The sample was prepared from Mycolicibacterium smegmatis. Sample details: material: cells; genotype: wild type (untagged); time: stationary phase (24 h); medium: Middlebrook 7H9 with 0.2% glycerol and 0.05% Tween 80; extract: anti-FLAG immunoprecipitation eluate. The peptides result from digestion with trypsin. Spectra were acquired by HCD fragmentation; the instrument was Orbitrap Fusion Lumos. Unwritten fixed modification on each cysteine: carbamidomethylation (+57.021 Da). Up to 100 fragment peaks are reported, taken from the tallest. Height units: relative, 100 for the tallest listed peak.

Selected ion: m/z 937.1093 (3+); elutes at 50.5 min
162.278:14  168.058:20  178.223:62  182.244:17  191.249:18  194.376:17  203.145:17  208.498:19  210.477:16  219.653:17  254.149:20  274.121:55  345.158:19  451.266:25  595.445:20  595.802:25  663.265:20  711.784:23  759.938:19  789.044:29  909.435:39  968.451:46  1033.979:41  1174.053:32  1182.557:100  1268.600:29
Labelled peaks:
| m/z | ion |
|---|---|
| 274.12 | b2 |
| 345.16 | b3 |
| 451.27 | y3 |
| 595.80 | y9²⁺ |
| 968.45 | y16²⁺ |
| 1033.98 | y17²⁺ |
| 1174.05 | y20-NH3²⁺ |
| 1182.56 | y20²⁺ |
| 1268.60 | y22²⁺ |
Best match: ICATPTVMPNSNFADRPWANDYLR
P(correct): 0.90
Lower-ranked matches: none found
Mods: only the fixed ones
Elemental formula: C123H185N35O37S2
Mass error: -1.8 ppm
Intensity explained: 49%
Taxon: Mycolicibacterium smegmatis
Stretches of unproven order: I1-C2, P5-V7, P9-D15, R16-D21, Y22-R24